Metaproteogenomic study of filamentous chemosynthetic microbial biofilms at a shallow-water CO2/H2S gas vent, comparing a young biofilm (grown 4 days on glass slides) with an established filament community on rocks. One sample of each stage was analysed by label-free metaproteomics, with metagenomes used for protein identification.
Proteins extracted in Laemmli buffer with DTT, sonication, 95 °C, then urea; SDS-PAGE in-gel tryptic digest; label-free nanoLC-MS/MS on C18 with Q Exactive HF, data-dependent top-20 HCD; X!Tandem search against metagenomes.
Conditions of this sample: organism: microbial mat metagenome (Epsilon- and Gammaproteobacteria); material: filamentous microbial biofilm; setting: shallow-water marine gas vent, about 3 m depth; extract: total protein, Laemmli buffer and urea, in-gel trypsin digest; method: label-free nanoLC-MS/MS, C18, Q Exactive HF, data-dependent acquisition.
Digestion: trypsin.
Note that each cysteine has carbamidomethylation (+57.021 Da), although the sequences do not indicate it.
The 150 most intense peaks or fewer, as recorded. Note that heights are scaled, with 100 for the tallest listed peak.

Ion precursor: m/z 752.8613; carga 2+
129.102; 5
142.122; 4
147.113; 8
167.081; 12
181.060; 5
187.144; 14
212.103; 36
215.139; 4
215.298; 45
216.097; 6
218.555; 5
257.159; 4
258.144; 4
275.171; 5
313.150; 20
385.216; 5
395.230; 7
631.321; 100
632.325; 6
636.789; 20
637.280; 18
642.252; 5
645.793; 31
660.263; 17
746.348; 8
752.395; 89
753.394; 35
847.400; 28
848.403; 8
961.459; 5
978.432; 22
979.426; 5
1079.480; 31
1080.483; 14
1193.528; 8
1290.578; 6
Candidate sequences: {"LTPNTMTDPMQQK": "99%"}
Modified residues: none
Calculated mass: 1503.7062 Da
Mass error: +1.3 ppm
Intensity explained: 66%
Measured neutral mass: 1503.708 Da
Order taken from the database: L1-T2, P9-Q11
Peak labels:
631.321: y5
212.103: int. PN
645.793: y11++
1079.480: y9
847.400: y7
978.432: y8
636.789: y11-H2O++
313.150: int. TPN
637.280: y11-NH3++
660.263: int. PNTMTD
187.144: a2
1080.483: y9 13C
1193.528: y10
848.403: y7 13C
147.113: y1
746.348: y6
632.325: y5 13C
1290.578: y11
216.097: int. NT
275.171: y2
385.216: y3-H2O
129.102: y1-H2O
215.139: b2
258.144: y2-NH3
257.159: y2-H2O